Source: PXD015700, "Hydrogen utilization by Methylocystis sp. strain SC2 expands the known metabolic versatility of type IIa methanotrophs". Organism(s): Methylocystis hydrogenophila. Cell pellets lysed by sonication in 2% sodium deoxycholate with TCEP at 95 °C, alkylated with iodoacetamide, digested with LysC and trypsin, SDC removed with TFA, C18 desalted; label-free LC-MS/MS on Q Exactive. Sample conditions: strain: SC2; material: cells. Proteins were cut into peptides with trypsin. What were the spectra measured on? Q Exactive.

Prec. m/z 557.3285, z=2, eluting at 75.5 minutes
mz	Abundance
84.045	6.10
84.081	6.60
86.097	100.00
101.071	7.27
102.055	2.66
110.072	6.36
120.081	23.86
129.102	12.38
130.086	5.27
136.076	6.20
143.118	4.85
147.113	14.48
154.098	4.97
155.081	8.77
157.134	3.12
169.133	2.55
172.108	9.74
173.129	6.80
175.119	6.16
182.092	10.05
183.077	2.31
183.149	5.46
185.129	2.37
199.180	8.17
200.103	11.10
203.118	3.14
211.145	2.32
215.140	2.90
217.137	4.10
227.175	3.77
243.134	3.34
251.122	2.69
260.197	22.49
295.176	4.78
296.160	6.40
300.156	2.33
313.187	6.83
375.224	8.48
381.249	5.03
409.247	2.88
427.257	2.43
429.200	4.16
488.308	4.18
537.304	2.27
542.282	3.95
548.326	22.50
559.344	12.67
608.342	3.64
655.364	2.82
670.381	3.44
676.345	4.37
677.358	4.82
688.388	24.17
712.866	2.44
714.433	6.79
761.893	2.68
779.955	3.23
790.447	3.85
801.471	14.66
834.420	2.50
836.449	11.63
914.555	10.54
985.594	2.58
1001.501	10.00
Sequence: QALIEAIDLK, 99%
PTMs: none | Formula: C50H88N12O16 | Precursor mass error: -1.5 ppm | Backbone bonds with an ion: 9 of 9 | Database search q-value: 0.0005 | Precursor neutral mass: 1112.642 Da
Ion assignments:
  84.05 Imm-E-H2O
  84.08 Imm-K-NH3
  86.10 Imm-L/I
  101.07 a1
  102.06 Imm-E
  129.10 y1-H2O
  130.09 y1-NH3
  147.11 y1
  157.13 internal-AL-CO
  172.11 a2
  182.09 b2-H2O
  183.08 b2-NH3
  185.13 internal-AL
  199.18 internal-LI-CO
  200.10 b2
  215.14 internal-IE-CO
  227.18 internal-LI
  243.13 internal-IE
  260.20 y2
  295.18 b3-H2O
  296.16 b3-NH3
  300.16 internal-AID
  313.19 b3
  375.22 y3
  409.25 b4-NH3
  427.26 internal-ALIE
  429.20 internal-EAID
  488.31 y4
  537.30 b5-H2O
  548.33 precursor-H2O++
  559.34 y5
  608.34 b6-H2O
  670.38 y6-H2O
  688.39 y6
  801.47 y7
  836.45 b8-H2O
  914.56 y8
  985.59 y9